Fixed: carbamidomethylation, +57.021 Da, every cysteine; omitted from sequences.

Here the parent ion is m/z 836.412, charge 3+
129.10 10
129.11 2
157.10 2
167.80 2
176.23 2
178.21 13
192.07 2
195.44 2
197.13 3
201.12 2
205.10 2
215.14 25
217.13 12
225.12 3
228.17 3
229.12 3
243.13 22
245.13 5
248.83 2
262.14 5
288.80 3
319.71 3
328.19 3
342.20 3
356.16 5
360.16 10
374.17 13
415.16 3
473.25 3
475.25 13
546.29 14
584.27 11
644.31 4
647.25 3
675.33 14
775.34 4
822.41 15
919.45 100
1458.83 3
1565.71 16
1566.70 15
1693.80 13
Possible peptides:
- ELMLDLVKPMADTMPFEAGGVDK (0.90)
PTMs: none; Chemical formula: C110H179N25O35S3; Calculated mass: 2506.2158 Da; Bond coverage: 10 of 22; Neutral mass: 2506.214 Da
Fragment assignments: 129.10 (y1-18); 157.10 (internal-GV); 201.12 (internal-LD-28); 215.14 (a2); 217.13 (internal-PF-28); 225.12 (b2-18); 228.17 (internal-VK); 229.12 (internal-LD); 243.13 (b2); 245.13 (internal-PF); 262.14 (y2); 328.19 (internal-DLV); 342.20 (internal-LDL); 356.16 (b3-18); 360.16 (internal-MLD); 374.17 (b3); 415.16 (internal-PMAD); 473.25 (internal-LMLD); 475.25 (y5); 546.29 (y6); 584.27 (b5-18); 675.33 (y7); 822.41 (y8); 919.45 (y9); 1565.71 (y15); 1693.80 (y16)

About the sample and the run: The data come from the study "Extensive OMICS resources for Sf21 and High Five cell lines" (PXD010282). Organisms in this study: Spodoptera frugiperda and Trichoplusia ni. Sample conditions: strain: High Five; material: cells; extract: tryptic peptides, high pH reversed-phase prefractionated; method: MaxQuant Andromeda peak list, HCD FTMS. Protease: trypsin. The peak lists were processed by MaxQuant, which moves fragments of known charge to their 1+ m/z.